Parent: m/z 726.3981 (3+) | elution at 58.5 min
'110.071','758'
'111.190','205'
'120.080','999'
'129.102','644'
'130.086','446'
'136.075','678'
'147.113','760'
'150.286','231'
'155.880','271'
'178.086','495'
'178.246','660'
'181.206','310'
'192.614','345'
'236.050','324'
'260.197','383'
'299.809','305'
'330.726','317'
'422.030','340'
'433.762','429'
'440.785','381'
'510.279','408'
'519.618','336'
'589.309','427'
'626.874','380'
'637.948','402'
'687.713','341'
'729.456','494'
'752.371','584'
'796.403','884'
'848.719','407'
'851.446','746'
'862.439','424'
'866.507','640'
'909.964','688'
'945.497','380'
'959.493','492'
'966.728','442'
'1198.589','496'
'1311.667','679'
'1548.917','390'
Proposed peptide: RGFEVYVFEALHE(+14.02)IGGVLK
ID confidence: strong, 90%
PTMs: methylation on E13
Precursor error: +2.0 ppm
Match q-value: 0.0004
Neutral mass: 2176.172 Da
Peak identities:
147.11: y1
260.20: y2
729.46: y7
866.51: y8
433.76: y8++
589.31: b5
752.37: b6
851.45: b7
1198.59: b10
1311.67: b11
796.40: b13++
909.96: b16++
959.49: b17++
129.10: y1-H2O
130.09: y1-NH3
110.07: immonium H
120.08: immonium F
136.08: immonium Y

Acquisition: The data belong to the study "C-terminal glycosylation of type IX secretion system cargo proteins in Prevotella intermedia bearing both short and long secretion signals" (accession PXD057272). Origin (species): Prevotella intermedia ATCC 25611 = DSM 20706. Experimental condition: strain: ATCC 25611; medium: brain-heart infusion and tryptic soy broth with hemin, vitamin K and cysteine; time: 24 h growth. Proteins were digested with trypsin. Instrument for these spectra: Orbitrap Fusion Lumos.